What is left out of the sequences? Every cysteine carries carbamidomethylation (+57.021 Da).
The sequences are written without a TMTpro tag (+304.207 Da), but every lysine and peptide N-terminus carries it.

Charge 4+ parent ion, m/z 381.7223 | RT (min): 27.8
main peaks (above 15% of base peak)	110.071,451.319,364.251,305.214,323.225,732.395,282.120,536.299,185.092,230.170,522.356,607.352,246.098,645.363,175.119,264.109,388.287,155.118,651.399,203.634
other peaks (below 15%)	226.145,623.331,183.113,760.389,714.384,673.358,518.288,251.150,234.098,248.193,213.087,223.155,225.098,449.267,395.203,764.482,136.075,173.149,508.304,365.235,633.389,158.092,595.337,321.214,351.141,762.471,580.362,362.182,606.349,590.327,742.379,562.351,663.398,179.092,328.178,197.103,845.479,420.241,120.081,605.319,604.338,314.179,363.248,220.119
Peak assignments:
110.071  H immonium
264.109  int GSH-18
282.120  int GSH
305.214  intact tag
364.251  a1
395.203  int GSHL
451.319  y1
508.304  a3
518.288  b3-18
522.356  y2
536.299  b3
595.337  a4
605.319  b4-18
623.331  b4
633.389  y3-18
651.399  y3
732.395  a5
742.379  b5-18
760.389  b5
764.482  y4
Likeliest peptide: SSGSHLEAK (high)
Mods: only the fixed ones
Calculated monoisotopic mass: 1522.8601 Da
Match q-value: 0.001
Species: Mus musculus
Order taken from the database: S1-G3

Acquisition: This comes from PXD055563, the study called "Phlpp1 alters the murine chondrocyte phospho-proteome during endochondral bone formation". The specimen is from Mus musculus. Recorded for this sample: material: chondrocytes; extract: total protein (unenriched); fraction: 03. Digestion: trypsin. Note that the instrument was Orbitrap Fusion Lumos.